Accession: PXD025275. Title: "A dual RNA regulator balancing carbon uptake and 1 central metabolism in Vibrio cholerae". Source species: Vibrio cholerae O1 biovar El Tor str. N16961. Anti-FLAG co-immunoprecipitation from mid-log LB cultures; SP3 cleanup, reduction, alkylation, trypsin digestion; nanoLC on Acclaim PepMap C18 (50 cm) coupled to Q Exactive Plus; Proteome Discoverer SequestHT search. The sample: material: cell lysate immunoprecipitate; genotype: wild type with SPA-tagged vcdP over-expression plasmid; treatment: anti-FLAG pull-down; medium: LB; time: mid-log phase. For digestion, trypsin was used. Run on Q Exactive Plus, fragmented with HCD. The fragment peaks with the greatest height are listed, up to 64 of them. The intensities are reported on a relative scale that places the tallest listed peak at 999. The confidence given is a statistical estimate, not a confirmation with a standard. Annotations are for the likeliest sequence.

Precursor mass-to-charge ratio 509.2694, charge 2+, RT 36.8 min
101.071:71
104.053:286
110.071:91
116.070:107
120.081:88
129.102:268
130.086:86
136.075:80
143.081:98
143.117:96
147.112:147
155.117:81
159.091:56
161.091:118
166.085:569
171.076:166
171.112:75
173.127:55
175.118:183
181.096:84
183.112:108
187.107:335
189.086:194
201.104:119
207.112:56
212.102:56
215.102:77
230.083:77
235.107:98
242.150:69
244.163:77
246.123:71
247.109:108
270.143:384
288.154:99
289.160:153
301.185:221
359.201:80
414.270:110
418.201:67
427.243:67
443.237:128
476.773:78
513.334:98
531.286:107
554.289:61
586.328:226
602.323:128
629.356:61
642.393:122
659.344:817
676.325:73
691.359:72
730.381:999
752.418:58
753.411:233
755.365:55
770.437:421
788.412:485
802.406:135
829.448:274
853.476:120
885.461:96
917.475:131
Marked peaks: {"a2": 161.091, "b2-H2O": 171.076, "y1": 175.118, "b2": 189.086, "int. GAL": 242.150, "b3-H2O": 270.143, "b3": 288.154, "y2": 289.160, "y3": 418.201, "y4": 531.286, "y5": 602.323, "y6": 659.344, "y7": 730.381, "y8": 829.448}
Suggested sequence: STVAGALENR
ID confidence: 99%
Other contenders: none in contention
Modified residues: none
Chemical formula: C41H72N14O16
Monoisotopic mass: 1016.5251 Da
Matched intensity: 36%
Bonds covered: 8 of 9
Protein match: Adenylyl-sulfate kinase (cysC, Q9KP21)
Species: Vibrio cholerae
Observed mass: 1016.524 Da